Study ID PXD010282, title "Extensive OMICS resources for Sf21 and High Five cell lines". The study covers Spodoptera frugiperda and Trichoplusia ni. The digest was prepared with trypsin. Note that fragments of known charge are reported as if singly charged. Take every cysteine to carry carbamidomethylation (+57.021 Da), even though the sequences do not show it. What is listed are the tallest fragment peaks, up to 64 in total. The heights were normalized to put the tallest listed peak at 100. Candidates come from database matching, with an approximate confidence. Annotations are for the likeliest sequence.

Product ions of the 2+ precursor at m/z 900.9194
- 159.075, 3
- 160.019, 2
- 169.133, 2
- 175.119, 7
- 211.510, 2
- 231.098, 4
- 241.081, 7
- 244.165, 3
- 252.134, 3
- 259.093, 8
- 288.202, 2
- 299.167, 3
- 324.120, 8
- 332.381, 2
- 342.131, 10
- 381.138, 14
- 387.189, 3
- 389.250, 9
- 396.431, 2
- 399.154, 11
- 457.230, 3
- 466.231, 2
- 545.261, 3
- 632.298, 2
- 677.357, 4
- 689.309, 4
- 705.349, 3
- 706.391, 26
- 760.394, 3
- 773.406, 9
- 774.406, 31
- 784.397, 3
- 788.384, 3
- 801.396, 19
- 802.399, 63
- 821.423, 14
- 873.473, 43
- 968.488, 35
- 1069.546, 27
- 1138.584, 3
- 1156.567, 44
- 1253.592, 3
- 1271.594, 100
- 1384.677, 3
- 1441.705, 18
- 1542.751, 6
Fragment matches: 159.075: TG internal; 175.119: y1; 231.098: a2; 241.081: b2-H2O; 259.093: b2; 288.202: y2; 342.131: b3-H2O; 387.189: TGID internal; 389.250: y3; 399.154: b4-H2O; 706.391: y6; 821.423: y7; 968.488: y8; 1069.546: y9; 1156.567: y10; 1253.592: y11-H2O; 1271.594: y11; 1384.677: y12; 1441.705: y13; 1542.751: y14
Proposed peptide: EETGIDSTFDSMVTLR
Match confidence: very high, 99%
Monoisotopic mass: 1799.8247 Da
Error: -0.3 ppm
Share of listed intensity explained: 59%
Bonds covered: 12 of 15
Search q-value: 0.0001
Source protein: Nudix hydrolase 8-like (LOC113492174, A0A7E5VAM1)
Position in protein: 149-164
Precursor neutral mass: 1799.824 Da